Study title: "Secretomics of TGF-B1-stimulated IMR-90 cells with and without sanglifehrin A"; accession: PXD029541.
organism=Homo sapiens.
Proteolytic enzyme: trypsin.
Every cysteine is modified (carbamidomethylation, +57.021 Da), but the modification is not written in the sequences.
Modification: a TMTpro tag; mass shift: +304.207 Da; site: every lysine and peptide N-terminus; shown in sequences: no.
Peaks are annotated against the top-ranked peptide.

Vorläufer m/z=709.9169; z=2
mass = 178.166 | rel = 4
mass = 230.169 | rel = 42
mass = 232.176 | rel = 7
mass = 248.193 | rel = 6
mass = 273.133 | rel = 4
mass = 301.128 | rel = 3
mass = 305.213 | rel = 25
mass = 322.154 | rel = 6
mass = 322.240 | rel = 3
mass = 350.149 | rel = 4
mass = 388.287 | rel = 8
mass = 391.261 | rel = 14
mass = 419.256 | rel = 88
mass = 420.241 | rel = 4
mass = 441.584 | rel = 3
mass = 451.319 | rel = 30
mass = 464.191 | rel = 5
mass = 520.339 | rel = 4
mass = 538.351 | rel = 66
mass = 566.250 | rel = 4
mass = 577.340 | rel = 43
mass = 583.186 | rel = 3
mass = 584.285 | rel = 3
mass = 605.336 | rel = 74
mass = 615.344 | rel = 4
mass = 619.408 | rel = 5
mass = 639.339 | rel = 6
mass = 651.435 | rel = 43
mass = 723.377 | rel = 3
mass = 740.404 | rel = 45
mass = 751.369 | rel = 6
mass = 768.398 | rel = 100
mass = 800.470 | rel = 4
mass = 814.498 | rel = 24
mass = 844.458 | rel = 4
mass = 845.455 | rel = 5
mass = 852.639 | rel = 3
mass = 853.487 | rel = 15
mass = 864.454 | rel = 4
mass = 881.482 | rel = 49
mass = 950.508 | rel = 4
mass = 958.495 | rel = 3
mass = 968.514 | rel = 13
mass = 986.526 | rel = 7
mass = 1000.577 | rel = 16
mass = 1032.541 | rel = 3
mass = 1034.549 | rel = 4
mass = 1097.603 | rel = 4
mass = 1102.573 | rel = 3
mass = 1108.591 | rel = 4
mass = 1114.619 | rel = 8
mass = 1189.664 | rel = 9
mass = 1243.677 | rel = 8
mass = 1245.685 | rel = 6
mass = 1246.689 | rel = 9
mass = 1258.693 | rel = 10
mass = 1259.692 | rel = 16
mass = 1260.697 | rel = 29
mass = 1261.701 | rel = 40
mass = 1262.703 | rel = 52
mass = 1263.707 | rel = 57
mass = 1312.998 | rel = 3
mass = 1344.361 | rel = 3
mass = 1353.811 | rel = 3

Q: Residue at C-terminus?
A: Lysine, written K.

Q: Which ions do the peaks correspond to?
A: y1 +K 451.319; y2 +S 538.351; y3 +I 651.435; y6 +MFA 1000.577; b1 +N 419.256; b4 +MFA 768.398; b5 +I 881.482; b6 +S 968.514; y2-H2O 520.339; b4-NH3 751.369; b5-NH3 864.454; b6-H2O 950.508; a1 391.261; a4 740.404; a5 853.487; int. MFA 350.149; tag ion 305.213

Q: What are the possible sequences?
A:
1) NMFAISK [85%]

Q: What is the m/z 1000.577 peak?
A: What appears at m/z 1000.577 is y6, namely the last 6 residues (MFAISK), charge 1+.